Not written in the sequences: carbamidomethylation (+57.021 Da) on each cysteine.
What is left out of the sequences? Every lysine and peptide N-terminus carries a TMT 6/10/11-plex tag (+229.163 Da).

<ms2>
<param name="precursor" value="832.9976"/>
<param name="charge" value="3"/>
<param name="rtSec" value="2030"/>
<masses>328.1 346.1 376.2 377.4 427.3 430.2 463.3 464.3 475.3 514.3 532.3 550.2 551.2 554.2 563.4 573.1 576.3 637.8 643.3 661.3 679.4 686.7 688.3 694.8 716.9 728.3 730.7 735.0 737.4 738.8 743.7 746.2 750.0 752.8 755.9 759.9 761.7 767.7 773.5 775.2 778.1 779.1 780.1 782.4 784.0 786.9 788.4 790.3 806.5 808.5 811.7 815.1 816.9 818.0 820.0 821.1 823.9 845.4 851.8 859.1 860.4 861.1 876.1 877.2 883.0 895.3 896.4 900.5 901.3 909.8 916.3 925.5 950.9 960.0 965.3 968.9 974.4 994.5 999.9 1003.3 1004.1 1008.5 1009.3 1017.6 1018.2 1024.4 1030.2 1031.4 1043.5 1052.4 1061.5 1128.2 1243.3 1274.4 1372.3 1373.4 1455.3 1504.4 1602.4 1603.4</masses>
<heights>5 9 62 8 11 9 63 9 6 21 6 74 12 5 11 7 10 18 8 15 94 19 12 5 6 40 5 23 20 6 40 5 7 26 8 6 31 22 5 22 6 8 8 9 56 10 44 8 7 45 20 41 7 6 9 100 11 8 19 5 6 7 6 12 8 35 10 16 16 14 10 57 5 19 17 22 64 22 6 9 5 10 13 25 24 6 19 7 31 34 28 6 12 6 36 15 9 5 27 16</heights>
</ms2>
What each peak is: y1 376.2 | y2 463.3 | y3 550.2 | y4 679.4 | y5 808.5 | y6 895.3 | y7 1024.4 | y8^2 563.4 | y14^2 950.9 | b2 430.2 | b7 1128.2 | b8 1243.3 | b9 1372.3 | b9^2 686.7 | b10^2 737.4 | b11 1602.4 | b12^2 845.4 | b13^2 909.8 | b14^2 974.4 | b15^2 1018.2 | b16^2 1061.5 | y3-H2O 532.3 | y4-H2O 661.3 | y5-H2O 790.3 | y8-H2O^2 554.2 | b8-H3PO4^2 573.1 | b9-H3PO4 1274.4 | b9-H3PO4^2 637.8 | b10-H3PO4^2 688.3 | b10-H2O^2 728.3 | b11-H3PO4 1504.4 | b11-H3PO4^2 752.8 | b13-H3PO4^2 861.1 | b14-H3PO4^2 925.5 | b14-H2O^2 965.3 | b15-H3PO4^2 968.9 | b16-H2O^2 1052.4 | y1 iso1 377.4 | y2 iso1 464.3 | y3 iso1 551.2 | y6 iso1 896.4 | b9 iso1 1373.4 | b11 iso1 1603.4
Candidate: AES[Phospho]CGS[Phospho]FDETESEESSK
ID confidence: 99%
Mods: phosphorylation on S3 and phosphorylation on S6 | Monoisotopic mass: 2495.9694 Da | Backbone bonds with an ion: 12 of 16 | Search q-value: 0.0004 | Protein match: Sorting nexin-24 (Snx24, Q9CRB0) | Organism: Mus musculus | Residues the ladder does not order: A1-E2, C4-F7

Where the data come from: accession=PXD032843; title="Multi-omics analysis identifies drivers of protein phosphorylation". The sample analysed here came from Mus musculus. Digestion enzyme: trypsin. The method of fragmentation was CID. Fragments were measured at unit resolution, so match them within 0.5 m/z.